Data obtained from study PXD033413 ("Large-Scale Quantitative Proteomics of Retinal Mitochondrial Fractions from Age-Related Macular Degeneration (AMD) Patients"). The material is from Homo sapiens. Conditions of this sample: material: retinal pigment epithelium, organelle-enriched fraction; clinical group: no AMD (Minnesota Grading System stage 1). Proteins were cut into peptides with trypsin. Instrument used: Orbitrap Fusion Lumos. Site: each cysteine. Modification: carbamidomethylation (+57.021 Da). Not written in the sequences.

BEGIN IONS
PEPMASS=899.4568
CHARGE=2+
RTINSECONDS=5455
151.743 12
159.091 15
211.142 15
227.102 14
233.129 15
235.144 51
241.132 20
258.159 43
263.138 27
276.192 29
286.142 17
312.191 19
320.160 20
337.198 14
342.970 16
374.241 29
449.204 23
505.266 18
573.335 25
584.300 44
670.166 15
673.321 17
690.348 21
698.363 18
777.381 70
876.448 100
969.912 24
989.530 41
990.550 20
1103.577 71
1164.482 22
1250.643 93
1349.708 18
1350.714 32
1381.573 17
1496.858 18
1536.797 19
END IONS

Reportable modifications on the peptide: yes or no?
Negative.

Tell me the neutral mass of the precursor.
1796.899 Da = 2 × (m/z − 1.00728).

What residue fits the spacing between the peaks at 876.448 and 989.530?
Difference 113.082, in line with leucine or isoleucine (L/I) (residue mass 113.084).

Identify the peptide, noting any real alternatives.
YVGEVFNIVSQQSTAR (confident)

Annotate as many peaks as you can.
690.348: y6
777.381: y7
876.448: y8
989.530: y9
1103.577: y10
1250.643: y11
1349.708: y12
263.138: b2
320.160: b3
449.204: b4
673.321: y6-NH3
235.144: a2

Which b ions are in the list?
b2, b3 and b4.

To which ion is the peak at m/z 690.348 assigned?
The peak at m/z 690.348 comes from y6, that is, the last 6 residues (QQSTAR), charge 1+.